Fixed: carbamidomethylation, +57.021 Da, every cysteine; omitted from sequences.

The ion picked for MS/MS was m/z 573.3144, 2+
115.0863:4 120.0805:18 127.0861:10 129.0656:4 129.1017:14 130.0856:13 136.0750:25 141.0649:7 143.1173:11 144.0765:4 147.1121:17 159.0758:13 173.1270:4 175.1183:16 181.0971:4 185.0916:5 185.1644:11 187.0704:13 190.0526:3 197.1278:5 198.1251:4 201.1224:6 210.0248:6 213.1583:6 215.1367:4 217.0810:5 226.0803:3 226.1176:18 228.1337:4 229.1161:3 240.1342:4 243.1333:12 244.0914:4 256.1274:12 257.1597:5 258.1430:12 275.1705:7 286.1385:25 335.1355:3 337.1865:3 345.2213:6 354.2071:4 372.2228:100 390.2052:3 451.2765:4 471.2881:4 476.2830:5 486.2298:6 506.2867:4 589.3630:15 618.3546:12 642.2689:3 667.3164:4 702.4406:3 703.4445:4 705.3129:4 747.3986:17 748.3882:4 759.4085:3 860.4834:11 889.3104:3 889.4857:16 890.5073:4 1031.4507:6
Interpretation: ADVLEFVPQK - near certain, 99%
Modified residues: none | Formula: C53H84N12O16 | Monoisotopic mass: 1144.6128 Da | Error: +1.2 ppm | Share of listed intensity explained: 56% | Precursor neutral mass: 1144.614 Da
Peaks accounted for: immonium F at 120.0805; y1-H2O+ at 129.1017; y1-NH3+ at 130.0856; y1+ at 147.1121; a2+ at 159.0758; internal VL-CO at 185.1644; b2+ at 187.0704; internal VP at 197.1278; internal VL at 213.1583; internal LE-CO at 215.1367; internal PQ at 226.1176; internal LE at 243.1333; y2-H2O+ at 257.1597; a3+ at 258.1430; y2+ at 275.1705; b3+ at 286.1385; y3+ at 372.2228; y4+ at 471.2881; y5+ at 618.3546; y6+ at 747.3986; y7+ at 860.4834

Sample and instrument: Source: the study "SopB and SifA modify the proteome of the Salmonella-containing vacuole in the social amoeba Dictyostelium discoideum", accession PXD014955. The study covers Dictyostelium discoideum and Salmonella enterica subsp. enterica serovar Typhimurium str. 14028S. Recorded for this sample: fraction: gel slice 4. Protein digestion was performed with trypsin. Mass spectrometer: Q Exactive. Fragmentation method: HCD.